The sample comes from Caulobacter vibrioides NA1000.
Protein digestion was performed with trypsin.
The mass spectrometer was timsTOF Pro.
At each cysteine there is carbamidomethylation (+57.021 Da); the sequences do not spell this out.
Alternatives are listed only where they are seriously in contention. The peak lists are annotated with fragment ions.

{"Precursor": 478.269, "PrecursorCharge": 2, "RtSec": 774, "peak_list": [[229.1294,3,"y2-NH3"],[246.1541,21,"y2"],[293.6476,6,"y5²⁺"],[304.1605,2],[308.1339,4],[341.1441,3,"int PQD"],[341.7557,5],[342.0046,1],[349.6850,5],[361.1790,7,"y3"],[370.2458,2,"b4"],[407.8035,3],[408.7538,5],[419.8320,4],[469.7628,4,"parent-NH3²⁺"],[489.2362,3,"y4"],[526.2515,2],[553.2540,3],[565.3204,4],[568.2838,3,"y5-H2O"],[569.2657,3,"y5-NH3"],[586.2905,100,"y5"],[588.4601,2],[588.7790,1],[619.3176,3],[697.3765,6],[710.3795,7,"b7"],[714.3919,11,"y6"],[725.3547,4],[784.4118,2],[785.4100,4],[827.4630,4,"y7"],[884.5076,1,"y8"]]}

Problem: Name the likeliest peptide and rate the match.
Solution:
1) AGIKPQDAR (prob. 99%)

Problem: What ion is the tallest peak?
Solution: What appears at m/z 586.2905 is y5, namely the last 5 residues (PQDAR), charge 1+.